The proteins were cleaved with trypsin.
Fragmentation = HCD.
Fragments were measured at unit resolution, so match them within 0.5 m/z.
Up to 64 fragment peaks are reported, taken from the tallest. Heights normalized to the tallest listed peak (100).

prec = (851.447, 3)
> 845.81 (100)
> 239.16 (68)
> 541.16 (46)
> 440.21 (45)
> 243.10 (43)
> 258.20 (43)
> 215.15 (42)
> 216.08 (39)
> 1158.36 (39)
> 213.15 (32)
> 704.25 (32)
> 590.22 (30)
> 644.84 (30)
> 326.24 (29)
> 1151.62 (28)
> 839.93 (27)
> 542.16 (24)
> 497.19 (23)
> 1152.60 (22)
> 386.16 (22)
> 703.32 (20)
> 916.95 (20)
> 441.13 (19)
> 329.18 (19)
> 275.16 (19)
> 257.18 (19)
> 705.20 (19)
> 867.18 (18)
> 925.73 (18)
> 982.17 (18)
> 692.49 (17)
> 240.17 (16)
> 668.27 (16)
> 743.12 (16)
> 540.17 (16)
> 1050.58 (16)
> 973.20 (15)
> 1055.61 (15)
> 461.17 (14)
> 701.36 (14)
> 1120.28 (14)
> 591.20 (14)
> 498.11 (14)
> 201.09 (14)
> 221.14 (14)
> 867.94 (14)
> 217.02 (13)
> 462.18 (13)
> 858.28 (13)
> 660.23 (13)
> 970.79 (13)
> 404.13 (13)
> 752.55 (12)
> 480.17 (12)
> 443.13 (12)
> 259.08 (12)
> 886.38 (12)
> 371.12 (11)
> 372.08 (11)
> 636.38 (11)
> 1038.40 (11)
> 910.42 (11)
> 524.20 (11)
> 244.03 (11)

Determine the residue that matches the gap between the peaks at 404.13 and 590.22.
The interval measures 186.09 and matches tryptophan (W), residue mass 186.08.

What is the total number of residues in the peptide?
21 residues in total.

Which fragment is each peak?
275.16 → y2 +QK
404.13 → y3 +E
590.22 → y4 +W
703.32 → y5 +L
1050.58 → y8 +FTV
644.84 → y10++ +HT
239.16 → b2 +HT
540.17 → b5 +TAE
668.27 → b6 +Q
910.42 → b8 +LE
1038.40 → b9 +Q
925.73 → b16++
982.17 → b17++ +L
257.18 → y2-H2O
386.16 → y3-H2O
221.14 → b2-H2O
973.20 → b17-H2O++
692.49 → b12-H2O++ or y11-H2O++
701.36 → b12++ or y11++
886.38 → y14++ or y7-NH3
1151.62 → y9 or b10
845.81 → parent-H2O+++
591.20 → y4 13C

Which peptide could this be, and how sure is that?
HTTAEQLEQLLHTFTVLWEQK, very strong

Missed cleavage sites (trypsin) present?
There are none.

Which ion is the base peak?
Assignment for m/z 845.81: parent-H2O+++, i.e. the whole peptide after loss of water.